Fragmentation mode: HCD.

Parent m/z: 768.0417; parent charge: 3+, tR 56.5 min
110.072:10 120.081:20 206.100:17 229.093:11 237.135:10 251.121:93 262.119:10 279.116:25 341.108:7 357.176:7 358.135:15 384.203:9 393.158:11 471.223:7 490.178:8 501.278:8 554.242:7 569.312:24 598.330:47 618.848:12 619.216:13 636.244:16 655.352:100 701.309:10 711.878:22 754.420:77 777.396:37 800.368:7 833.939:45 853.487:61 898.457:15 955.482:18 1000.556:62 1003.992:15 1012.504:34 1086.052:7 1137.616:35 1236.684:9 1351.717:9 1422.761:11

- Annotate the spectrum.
  y5 (501.278), y6 +P (598.330), y7 +G (655.352), y8 +V (754.420), y9 +V (853.487), y10 +F (1000.556), y11 +H (1137.616), y11^2 (569.312), y12 +V (1236.684), y12^2 (618.848), y13 +D (1351.717), y14 +A (1422.761), y14^2 (711.878), y15^2 +M (777.396), y16^2 +L (833.939), y17^2 +E (898.457), y18^2 +N (955.482), y19^2 +N (1012.504), b2 +MF (279.116), b3 +N (393.158), b5 +NE (636.244), y19-NH3^2 (1003.992), b4-NH3 (490.178), b5-NH3 (619.216), a2 (251.121), int NN (229.093), int VH (237.135), int FN (262.119), int NEL (357.176), int NNE (358.135), int VHF (384.203), int NNEL (471.223), H immonium (110.072), F immonium (120.081)

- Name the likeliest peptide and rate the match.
  MFNNELMADVHFVVGPPGATR 99%